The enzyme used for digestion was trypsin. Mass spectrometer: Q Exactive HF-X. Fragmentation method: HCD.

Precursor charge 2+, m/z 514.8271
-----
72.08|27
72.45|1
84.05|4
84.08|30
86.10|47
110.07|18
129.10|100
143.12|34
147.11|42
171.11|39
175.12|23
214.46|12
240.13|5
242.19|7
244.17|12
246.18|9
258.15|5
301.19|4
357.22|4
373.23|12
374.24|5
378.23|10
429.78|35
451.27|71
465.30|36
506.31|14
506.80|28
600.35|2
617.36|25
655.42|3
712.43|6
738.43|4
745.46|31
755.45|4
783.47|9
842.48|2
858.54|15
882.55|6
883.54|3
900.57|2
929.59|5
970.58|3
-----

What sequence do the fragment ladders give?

The precursor sits at m/z 514.8271 with charge 2+, so the neutral mass is 1027.640 Da.

The y ions, taken from the C-terminus, build up from water plus a proton (19.018):
y1 147.11: +128.09 = K
y2 246.18: +99.07 = V
y3 374.24: +128.06 = Q
y5 617.36: +243.12 = a gap consistent with D + K, or G + W, or R + S
y6 745.46: +128.10 = K
y7 858.54: +113.08 = L/I
y8 929.59: +71.05 = A
Between the last y ion and the whole peptide (MH+): 99.06 = V

The b series is read from the N-terminus and starts from a proton (1.007):
b2 171.11: +170.10 = a gap consistent with A + V, or G + L/I
b ion 655.42: +484.31 = a gap that this step does not resolve
b ion 783.47: +128.05 = Q
b ion 882.55: +99.08 = V
From the last b ion to the whole peptide (MH+, less water): 128.09 = K

So far the sequence reads VALK<243.12>QVK, with masses in place of the unread parts. Read L as L or I.

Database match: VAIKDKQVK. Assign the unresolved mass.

243.12: DK, 243.122 by calculation
Peptide mass: 1027.639 Da (calculated).

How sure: 99%
Peak assignments: {"72.08": "V immonium", "84.05": "Q-NH3 immonium", "84.08": "K-NH3 immonium", "86.10": "L/I immonium", "129.10": "y1-H2O", "143.12": "a2", "147.11": "y1", "171.11": "b2", "242.19": "internal-IK", "246.18": "y2", "357.22": "y3-NH3", "373.23": "y6++", "374.24": "y3", "429.78": "y7++", "465.30": "y8++", "506.31": "p-NH3++", "600.35": "y5-NH3", "617.36": "y5", "655.42": "b6", "745.46": "y6", "783.47": "b7", "858.54": "y7", "882.55": "b8", "929.59": "y8"}